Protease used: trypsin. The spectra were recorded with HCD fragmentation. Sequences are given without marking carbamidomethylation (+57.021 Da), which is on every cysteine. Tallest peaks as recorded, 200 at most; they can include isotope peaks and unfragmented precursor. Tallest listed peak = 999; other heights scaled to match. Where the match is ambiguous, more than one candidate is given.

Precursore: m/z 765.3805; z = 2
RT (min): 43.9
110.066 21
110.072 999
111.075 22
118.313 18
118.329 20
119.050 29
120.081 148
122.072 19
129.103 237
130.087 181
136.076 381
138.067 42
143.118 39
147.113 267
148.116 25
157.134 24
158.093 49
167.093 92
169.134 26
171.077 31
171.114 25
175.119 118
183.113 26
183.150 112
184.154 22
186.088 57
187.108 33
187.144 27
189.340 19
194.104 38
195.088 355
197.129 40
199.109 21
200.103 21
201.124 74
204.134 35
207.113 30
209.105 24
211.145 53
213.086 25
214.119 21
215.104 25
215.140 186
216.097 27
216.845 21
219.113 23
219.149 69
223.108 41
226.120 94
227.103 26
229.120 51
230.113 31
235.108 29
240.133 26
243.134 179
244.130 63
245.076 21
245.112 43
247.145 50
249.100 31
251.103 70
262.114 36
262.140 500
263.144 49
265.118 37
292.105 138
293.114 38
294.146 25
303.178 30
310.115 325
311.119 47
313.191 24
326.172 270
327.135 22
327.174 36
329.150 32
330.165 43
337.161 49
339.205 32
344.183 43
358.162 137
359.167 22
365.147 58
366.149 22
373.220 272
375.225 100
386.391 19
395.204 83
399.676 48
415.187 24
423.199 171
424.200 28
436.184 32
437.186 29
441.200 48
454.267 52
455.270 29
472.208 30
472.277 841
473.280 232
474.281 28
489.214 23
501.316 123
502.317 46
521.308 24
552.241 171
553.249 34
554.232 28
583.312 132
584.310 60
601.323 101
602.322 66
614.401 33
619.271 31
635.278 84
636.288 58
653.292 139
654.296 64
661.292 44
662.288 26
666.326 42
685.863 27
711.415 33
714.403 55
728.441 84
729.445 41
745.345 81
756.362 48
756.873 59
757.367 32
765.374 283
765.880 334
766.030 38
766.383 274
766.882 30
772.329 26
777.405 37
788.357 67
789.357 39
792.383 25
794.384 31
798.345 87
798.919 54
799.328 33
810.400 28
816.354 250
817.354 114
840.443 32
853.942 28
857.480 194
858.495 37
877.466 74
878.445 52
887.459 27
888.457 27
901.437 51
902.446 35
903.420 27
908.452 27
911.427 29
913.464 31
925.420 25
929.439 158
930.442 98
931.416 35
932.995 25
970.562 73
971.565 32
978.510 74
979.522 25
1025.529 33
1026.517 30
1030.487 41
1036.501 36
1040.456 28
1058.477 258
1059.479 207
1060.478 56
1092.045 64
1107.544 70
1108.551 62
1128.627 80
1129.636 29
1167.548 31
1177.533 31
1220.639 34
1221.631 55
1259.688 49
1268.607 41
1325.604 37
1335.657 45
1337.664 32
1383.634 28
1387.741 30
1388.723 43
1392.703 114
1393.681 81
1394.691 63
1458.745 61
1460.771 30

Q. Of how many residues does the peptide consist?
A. A total of 13 residues.

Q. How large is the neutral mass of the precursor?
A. 1528.746 Da, from (m/z − 1.00728) × 2.

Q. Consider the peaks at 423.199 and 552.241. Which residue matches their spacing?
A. Gap 129.042: glutamate (E), residue mass 129.043.

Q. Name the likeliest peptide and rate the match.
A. HGDIETYIEPLDK [very strong]

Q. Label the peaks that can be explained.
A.
imm. H 110.072
imm. H isotope 111.075
y1-H2O 129.103
y1-NH3 130.087
imm. Y 136.076
y1 147.113
y1 isotope 148.116
a2 167.093
int PL-CO 183.150
int PL-CO isotope 184.154
b2 195.088
int EP-CO 199.109
int DI-CO 201.124
int PL 211.145
int EP 227.103
int DI 229.120
y2-H2O 244.130
y2-NH3 245.112
y2 262.140
y2 isotope 263.144
int TY 265.118
b3-H2O 292.105
b3 310.115
b3 isotope 311.119
int PLD 326.172
int PLD isotope 327.174
int IET 344.183
y3 375.225
a4 395.204
b7-H2O++ 399.676
b4 423.199
b4 isotope 424.200
y4-H2O 454.267
y4-H2O isotope 455.270
y4 472.277
y4 isotope 473.280
y4 2nd isotope 474.281
b5 552.241
b5 isotope 553.249
y5-H2O 583.312
y5-H2O isotope 584.310
y5 601.323
y5 isotope 602.322
b6-H2O 635.278
b6 653.292
b6 isotope 654.296
y6 714.403
precursor-H2O++ 756.362
precursor-NH3++ 756.873
precursor++ 765.374
precursor++ isotope 765.880
precursor++ 2nd isotope 766.383
precursor++ 3rd isotope 766.882
a7 788.357
a7 isotope 789.357
b7-H2O 798.345
b7 816.354
b7 isotope 817.354
y7 877.466
a8 901.437
a8 isotope 902.446
b8-H2O 911.427
b8 929.439
b8 isotope 930.442
y8 978.510
a9 1030.487
b9-H2O 1040.456
b9 1058.477
b9 isotope 1059.479
b9 2nd isotope 1060.478
y9 1107.544
y9 isotope 1108.551
y10 1220.639
b11 1268.607
y11 1335.657
b12 1383.634
y12 1392.703
Probable co-eluting peptide: IEDLTQHAQMSAIENLKPTR, charge 3, m/z 765.73; its peaks: y1 175.119, b2 243.134, b3 358.162, y3 373.220, y4 501.316, y5 614.401, y6 728.441, y7 857.480, b8 908.452, y8 970.562, b9 1036.501, b10 1167.548, y12 1387.741